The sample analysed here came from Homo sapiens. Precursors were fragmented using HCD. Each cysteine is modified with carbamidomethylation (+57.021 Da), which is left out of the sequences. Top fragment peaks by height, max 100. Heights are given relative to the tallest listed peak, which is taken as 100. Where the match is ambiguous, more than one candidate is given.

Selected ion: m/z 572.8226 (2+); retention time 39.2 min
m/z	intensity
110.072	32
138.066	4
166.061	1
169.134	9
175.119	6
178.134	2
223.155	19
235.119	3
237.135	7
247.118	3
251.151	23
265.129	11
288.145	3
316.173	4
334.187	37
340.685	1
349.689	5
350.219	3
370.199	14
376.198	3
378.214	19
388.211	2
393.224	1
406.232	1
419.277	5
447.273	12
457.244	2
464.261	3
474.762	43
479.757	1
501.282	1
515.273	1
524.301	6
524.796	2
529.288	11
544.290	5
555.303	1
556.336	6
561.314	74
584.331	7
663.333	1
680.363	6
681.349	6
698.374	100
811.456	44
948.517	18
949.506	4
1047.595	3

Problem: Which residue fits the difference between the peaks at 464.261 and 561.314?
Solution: Delta = 97.053; match: proline (P) (residue mass 97.053).

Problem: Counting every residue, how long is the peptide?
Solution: Its length is 10 residues.

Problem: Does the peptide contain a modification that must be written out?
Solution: No, there is none to report.

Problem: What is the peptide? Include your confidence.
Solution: PVHIHPAFAR (near certain, 99%)

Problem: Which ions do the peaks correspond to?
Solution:
| m/z | ion |
|---|---|
| 698.374 | y6 |
| 561.314 | y5 |
| 811.456 | y7 |
| 474.762 | y8++ |
| 334.187 | b3 |
| 110.072 | immonium H |
| 251.151 | HI internal |
| 223.155 | HI-CO internal |
| 948.517 | y8 |
| 447.273 | b4 |
| 169.134 | a2 |
| 237.135 | VH internal |
| 584.331 | b5 |
| 524.301 | y9++ |
| 175.119 | y1 |
| 556.336 | a5 |
| 681.349 | y6-NH3 |
| 349.689 | y6++ |
| 419.277 | a4 |
| 544.290 | y5-NH3 |
| 316.173 | b3-H2O |
| 464.261 | y4 |
| 350.219 | VHI internal |
| 235.119 | HP internal |
| 376.198 | y3-NH3 |
| 388.211 | HIH internal |
| 393.224 | y3 |
| 406.232 | y7++ |

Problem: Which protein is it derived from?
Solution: Forkhead box protein J1 (FOXJ1, Q92949), residues 217 to 226.

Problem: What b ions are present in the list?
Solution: b3, b4 and b5.

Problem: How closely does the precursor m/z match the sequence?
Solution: By calculation the m/z is 572.8223, which means an error of +0.4 ppm.